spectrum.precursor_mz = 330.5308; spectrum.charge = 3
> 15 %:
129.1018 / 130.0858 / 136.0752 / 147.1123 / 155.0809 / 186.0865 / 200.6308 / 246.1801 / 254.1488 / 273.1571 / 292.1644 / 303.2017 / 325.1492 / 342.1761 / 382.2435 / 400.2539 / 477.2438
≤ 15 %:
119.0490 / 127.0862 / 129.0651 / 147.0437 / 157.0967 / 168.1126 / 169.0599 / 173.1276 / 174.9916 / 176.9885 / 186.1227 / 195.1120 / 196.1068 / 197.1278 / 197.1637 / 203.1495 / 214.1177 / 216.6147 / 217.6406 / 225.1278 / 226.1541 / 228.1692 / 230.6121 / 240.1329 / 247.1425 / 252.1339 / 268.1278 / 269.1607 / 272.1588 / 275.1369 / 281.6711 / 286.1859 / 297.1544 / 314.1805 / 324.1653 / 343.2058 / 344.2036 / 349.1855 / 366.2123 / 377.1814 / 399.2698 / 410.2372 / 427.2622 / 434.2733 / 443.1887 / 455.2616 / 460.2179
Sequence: YKGQIPGVK (99%)
Modified residues: none; Share of listed intensity explained: 57%; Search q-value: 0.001; Organism: Bacillus subtilis; Termini: one end was not made by the enzyme; Residues the ladder does not order: Y1-K2
Annotated peaks: {"y(4)": 400.2539, "y(1)-H2O": 129.1018, "immonium Y": 136.0752, "y(1)": 147.1123, "y(3)": 303.2017, "PGV internal": 254.1488, "y(1)-NH3": 130.0858, "y(4)^2": 200.6308, "y(4)-H2O": 382.2435, "y(2)": 246.1801, "b(4)": 477.2438, "b(2)": 292.1644, "b(4)-NH3": 460.2179, "b(3)": 349.1855, "b(2)-NH3": 275.1369, "KGQ internal": 314.1805, "b(4)-NH3^2": 230.6121, "y(2)-H2O": 228.1692, "KGQI internal": 427.2622}

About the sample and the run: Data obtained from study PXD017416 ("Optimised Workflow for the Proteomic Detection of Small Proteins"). Sample: Bacillus subtilis subsp. subtilis str. 168. Recorded for this sample: strain: 168 trp+; material: cells (intracellular proteins); extract: Lys-C digest; method: Q Exactive, HCD. MS2 fragmentation method: HCD.